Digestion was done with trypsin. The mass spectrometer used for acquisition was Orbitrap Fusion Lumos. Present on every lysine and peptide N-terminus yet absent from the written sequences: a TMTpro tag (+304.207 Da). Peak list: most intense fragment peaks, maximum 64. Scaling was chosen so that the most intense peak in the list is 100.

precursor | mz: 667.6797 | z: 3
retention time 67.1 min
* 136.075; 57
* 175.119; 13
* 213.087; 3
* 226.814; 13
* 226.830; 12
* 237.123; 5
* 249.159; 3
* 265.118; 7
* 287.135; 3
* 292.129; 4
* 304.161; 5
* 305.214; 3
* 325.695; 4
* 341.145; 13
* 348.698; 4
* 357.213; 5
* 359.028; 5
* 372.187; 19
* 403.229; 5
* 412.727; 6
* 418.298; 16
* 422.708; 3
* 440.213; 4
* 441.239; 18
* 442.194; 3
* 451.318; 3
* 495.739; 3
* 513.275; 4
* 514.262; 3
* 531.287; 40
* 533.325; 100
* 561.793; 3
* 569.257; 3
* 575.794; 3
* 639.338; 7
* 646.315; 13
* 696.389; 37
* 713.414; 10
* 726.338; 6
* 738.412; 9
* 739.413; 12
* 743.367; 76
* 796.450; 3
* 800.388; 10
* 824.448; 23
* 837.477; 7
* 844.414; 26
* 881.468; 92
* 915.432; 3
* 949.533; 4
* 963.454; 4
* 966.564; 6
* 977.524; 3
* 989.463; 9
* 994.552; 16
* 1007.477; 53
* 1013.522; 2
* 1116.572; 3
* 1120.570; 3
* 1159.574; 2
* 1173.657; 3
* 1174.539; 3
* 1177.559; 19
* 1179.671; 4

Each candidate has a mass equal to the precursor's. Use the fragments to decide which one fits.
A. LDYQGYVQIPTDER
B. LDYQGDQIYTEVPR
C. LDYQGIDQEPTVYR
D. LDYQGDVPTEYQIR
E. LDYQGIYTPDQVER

It's E: LDYQGIYTPDQVER.

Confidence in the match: almost certain, 99%
Ions assigned: [(136.075, "imm. Y"), (175.119, "y1"), (213.087, "internal PD"), (237.123, "internal YT-CO"), (265.118, "internal YT"), (287.135, "y2-NH3"), (292.129, "internal YQ"), (304.161, "y2"), (305.214, "whole tag"), (341.145, "internal PDQ"), (372.187, "y6++"), (403.229, "y3"), (418.298, "b1"), (422.708, "y7++"), (440.213, "internal PDQV"), (442.194, "internal TPDQ"), (513.275, "y4-H2O"), (514.262, "y4-NH3"), (531.287, "y4"), (533.325, "b2"), (569.257, "internal PDQVE"), (646.315, "y5"), (696.389, "b3"), (726.338, "y6-NH3"), (743.367, "y6"), (796.450, "a4"), (824.448, "b4"), (844.414, "y7"), (881.468, "b5"), (977.524, "b6-NH3"), (989.463, "y8-H2O"), (994.552, "b6"), (1007.477, "y8"), (1120.570, "y9"), (1159.574, "y10-H2O")]